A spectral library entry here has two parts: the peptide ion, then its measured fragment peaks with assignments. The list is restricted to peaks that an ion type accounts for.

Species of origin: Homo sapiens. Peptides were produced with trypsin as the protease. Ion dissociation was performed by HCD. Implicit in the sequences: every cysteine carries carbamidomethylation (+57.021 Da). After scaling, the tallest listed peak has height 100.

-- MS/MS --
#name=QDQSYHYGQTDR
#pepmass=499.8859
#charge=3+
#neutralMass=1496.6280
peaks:
101.072 = 35 a1
110.072 = 97 Imm-H
136.077 = 52 Imm-Y
175.120 = 42 y1
189.088 = 5 TD-CO internal
199.073 = 26 TD-H2O internal
216.099 = 6 a2
217.083 = 8 TD internal
226.083 = 12 b2-H2O
227.068 = 36 b2-NH3
244.094 = 20 b2
273.136 = 11 YH-CO internal
290.147 = 7 y2
301.131 = 19 YH internal
354.143 = 5 b3-H2O
355.127 = 11 b3-NH3
370.153 = 5 SYH-H2O internal
371.153 = 20 b6-H2O 2+
388.164 = 12 SYH internal
391.196 = 24 y3
438.704 = 56 y7 2+
441.175 = 6 b4-H2O
493.883 = 47 prec-H2O 3+
502.227 = 4 y4-NH3
511.723 = 4 y8-NH3 2+
519.255 = 10 y4
520.235 = 14 y8 2+
559.250 = 9 y5-NH3
563.753 = 26 y9 2+
576.278 = 92 y5
604.239 = 17 b5-H2O
618.775 = 10 y10-H2O 2+
619.270 = 57 y10-NH3 2+
685.296 = 13 y11 2+
722.316 = 6 y6-NH3
739.341 = 100 y6
876.402 = 20 y7
1039.466 = 4 y8
Confidence: 99%

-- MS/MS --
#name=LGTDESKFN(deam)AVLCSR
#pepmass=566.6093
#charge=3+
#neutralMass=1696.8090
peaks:
102.056 = 14 Imm-E
120.081 = 77 Imm-F
131.082 = 5 GT-CO internal
133.043 = 6 Imm-C(cam)
141.066 = 11 GT-H2O internal
143.118 = 23 a2
158.092 = 12 y1-NH3
159.077 = 15 GT internal
171.113 = 29 b2
175.120 = 39 y1
198.123 = 8 SK-H2O internal
199.072 = 10 TD-H2O internal
216.135 = 34 SK internal
217.082 = 21 TD internal
244.165 = 12 a3
245.077 = 14 DE internal
245.125 = 5 y2-NH3
262.151 = 11 y2
405.154 = 13 y3-NH3
422.183 = 29 y3
535.266 = 51 y4
548.280 = 4 y9 2+
634.337 = 29 y5
705.372 = 100 y6
803.369 = 10 y7-NH3
820.399 = 70 y7
967.468 = 61 y8
1095.553 = 5 y9
Confidence: 99%